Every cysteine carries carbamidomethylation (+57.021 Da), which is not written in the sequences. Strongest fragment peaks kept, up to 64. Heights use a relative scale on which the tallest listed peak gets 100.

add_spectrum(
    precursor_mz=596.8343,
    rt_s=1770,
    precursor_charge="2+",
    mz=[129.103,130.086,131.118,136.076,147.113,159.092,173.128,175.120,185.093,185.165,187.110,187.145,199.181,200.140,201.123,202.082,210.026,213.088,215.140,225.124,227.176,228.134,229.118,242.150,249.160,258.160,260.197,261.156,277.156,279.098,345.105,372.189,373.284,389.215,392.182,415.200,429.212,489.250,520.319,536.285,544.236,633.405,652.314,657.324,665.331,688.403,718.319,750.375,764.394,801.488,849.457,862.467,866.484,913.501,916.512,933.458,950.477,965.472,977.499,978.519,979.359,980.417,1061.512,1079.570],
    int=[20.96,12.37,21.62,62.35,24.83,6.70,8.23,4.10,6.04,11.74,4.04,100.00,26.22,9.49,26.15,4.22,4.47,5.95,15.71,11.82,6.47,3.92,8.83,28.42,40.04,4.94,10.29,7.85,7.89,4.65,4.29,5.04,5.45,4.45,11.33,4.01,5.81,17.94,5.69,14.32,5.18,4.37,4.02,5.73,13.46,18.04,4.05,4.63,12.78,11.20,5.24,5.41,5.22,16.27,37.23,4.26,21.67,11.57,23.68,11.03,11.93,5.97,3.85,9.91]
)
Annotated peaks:
- 136.076: Y immonium
- 249.160: a2
- 916.512: y8
- 147.113: y1
- 129.103: y1-H2O
- 688.403: y6
- 130.086: y1-NH3
- 392.182: b3
- 801.488: y7
- 260.197: y2
- 1079.570: y9
- 277.156: b2
- 429.212: internal ISNN
- 373.284: y3
- 933.458: b8
Sequence: LYDISNNIIK (secure, 99%)
Mods: none
Calculated monoisotopic mass: 1191.6499 Da
Precursor mass error: +3.4 ppm
Matched intensity: 33%
Bond coverage: 7 of 9
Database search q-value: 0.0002
Probable co-eluting peptide: LQWVEFQNK (2+, m/z 596.32): b2 242.150, y2 261.156, y3 389.215, y4 536.285, y5 665.331, y6 764.394, y7 950.477

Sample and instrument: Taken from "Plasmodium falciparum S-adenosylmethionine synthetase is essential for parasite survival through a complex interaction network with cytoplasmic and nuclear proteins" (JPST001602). Sample conditions: organism: Plasmodium falciparum; strain: NF54; extract: streptavidin pull-down of biotinylated proteins; method: nanoLC-MS/MS Orbitrap Exploris 480 DDA positive mode. Proteolysis: trypsin. Which fragmentation method? HCD.